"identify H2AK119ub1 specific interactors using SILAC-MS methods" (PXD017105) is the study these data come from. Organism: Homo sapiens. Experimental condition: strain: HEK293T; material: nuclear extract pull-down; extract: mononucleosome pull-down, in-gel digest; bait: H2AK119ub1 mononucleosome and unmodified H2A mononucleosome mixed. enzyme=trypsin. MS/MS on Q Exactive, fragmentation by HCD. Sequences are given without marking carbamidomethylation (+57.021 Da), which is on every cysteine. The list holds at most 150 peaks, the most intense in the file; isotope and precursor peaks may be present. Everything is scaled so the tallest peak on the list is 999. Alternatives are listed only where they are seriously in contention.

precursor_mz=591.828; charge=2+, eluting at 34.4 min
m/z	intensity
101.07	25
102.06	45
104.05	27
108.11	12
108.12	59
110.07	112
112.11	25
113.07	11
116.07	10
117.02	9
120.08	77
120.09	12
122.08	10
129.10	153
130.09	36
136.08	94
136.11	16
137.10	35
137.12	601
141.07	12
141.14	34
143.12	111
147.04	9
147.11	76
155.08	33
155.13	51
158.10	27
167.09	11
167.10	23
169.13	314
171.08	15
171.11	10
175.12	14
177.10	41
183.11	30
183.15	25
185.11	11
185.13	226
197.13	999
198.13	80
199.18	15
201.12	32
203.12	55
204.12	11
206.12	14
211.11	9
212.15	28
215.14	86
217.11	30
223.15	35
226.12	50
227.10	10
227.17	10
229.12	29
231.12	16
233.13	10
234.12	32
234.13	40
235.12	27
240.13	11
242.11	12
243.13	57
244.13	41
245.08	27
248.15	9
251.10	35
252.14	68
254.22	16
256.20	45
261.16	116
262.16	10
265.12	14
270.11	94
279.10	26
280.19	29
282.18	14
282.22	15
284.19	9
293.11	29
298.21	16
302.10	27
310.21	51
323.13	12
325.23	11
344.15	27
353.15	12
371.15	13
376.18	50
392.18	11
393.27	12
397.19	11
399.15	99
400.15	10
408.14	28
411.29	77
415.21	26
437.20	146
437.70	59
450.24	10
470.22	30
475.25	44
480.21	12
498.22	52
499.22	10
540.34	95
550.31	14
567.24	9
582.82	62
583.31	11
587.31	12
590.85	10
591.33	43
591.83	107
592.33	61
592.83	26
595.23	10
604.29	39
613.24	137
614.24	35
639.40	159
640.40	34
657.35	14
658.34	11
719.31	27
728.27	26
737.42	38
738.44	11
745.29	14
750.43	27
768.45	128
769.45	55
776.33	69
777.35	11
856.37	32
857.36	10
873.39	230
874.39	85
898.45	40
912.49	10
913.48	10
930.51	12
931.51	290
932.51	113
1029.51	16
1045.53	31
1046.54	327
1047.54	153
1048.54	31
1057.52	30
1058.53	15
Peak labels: 185.13 -> y1, 298.21 -> y2, 411.29 -> y3, 540.34 -> y4, 639.40 -> y5, 768.45 -> y6, 931.51 -> y7, 1046.54 -> y8, 252.14 -> b2, 415.21 -> b3, 750.43 -> y6-H2O, 1029.51 -> y8-NH3, 234.13 -> b2-H2O, 235.12 -> b2-NH3, 397.19 -> b3-H2O, 582.82 -> prec-H2O++, 591.83 -> prec++, 392.18 -> internal YEV, 408.14 -> internal DYE, 102.06 -> Imm-E, 136.08 -> Imm-Y, 592.33 -> prec++ M+1, 592.83 -> prec++ M+2, 640.40 -> y5 M+1, 769.45 -> y6 M+1, 932.51 -> y7 M+1, 1047.54 -> y8 M+1, 1048.54 -> y8 M+2
Putative peptide: K[+8.0142]DYEVELLR[+10.0083] [very high, 99%]
Modified residues: a heavy SILAC label on K1 and a heavy SILAC label on R9; Chemical formula: C40[13C]12H85N7[15N]6O17; Theoretical neutral mass: 1181.6411 Da; Share of listed intensity explained: 28%; Backbone bonds with an ion: 8 of 8; From protein: Nucleolar transcription factor 1 (UBTF, P17480); Residues: 352-360; Taxon: Homo sapiens; Precursor neutral mass: 1181.641 Da